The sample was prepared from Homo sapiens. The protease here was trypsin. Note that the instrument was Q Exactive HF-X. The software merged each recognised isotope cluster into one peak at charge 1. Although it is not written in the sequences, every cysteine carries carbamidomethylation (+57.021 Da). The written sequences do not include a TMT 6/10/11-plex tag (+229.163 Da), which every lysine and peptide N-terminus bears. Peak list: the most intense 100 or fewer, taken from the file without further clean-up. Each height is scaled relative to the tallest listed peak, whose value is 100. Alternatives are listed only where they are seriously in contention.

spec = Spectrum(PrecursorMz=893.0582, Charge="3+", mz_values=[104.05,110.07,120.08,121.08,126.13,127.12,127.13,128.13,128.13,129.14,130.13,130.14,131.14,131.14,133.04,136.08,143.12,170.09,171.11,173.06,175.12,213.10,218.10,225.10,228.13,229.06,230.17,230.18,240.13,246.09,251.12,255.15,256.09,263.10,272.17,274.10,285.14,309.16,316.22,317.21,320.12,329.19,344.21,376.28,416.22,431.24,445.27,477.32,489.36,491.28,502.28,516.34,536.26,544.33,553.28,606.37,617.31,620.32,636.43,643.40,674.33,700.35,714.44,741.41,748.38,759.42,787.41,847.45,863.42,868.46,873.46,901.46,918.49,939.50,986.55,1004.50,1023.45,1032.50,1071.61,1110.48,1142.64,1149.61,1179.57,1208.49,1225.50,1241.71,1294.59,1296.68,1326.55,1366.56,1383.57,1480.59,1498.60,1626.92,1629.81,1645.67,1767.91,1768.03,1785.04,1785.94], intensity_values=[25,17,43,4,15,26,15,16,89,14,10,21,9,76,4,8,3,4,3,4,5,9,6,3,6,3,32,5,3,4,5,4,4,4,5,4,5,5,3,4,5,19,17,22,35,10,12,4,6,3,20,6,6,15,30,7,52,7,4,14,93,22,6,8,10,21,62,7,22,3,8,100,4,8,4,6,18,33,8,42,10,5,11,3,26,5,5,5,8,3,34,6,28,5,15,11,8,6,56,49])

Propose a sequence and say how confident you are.
NSADGLNMFDGTDSCYFHSGPR 99%

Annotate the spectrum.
[(175.12, "y_1"), (272.17, "y_2"), (329.19, "y_3"), (416.22, "y_4"), (553.28, "y_5"), (700.35, "y_6"), (863.42, "y_7"), (1023.45, "y_8"), (1110.48, "y_9"), (1225.50, "y_10"), (1326.55, "y_11"), (1383.57, "y_12"), (1498.60, "y_13"), (1645.67, "y_14"), (344.21, "b_1"), (431.24, "b_2"), (502.28, "b_3"), (617.31, "b_4"), (674.33, "b_5"), (787.41, "b_6"), (901.46, "b_7"), (1032.50, "b_8"), (1179.57, "b_9"), (1294.59, "b_10"), (255.15, "y_2-NH3"), (536.26, "y_5-NH3"), (1208.49, "y_10-NH3"), (1366.56, "y_12-NH3"), (1480.59, "y_13-H2O"), (316.22, "a_1"), (759.42, "a_6"), (873.46, "a_7"), (1004.50, "a_8"), (143.12, "int GL-CO"), (171.11, "int GL"), (173.06, "int DG"), (218.10, "int NM-CO"), (225.10, "int HS"), (228.13, "int LN"), (246.09, "int NM"), (256.09, "int SAD-H2O"), (263.10, "int FD"), (274.10, "int SAD"), (285.14, "int FH"), (320.12, "int FDG"), (104.05, "imm(M)"), (110.07, "imm(H)"), (120.08, "imm(F)"), (133.04, "imm(C(cam))"), (136.08, "imm(Y)"), (230.17, "whole tag"), (126.13, "reporter ion"), (127.12, "reporter ion"), (127.13, "reporter ion"), (128.13, "reporter ion"), (128.13, "reporter ion"), (129.14, "reporter ion"), (130.13, "reporter ion"), (130.14, "reporter ion"), (131.14, "reporter ion"), (131.14, "reporter ion"), (121.08, "imm(F)+i")]

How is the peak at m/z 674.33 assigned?
Identity of m/z 674.33: b_5 - the first 5 residues (NSADG), charge 1+.

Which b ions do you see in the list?
b1, b2, b3, b4, b5, b6, b7, b8, b9 and b10.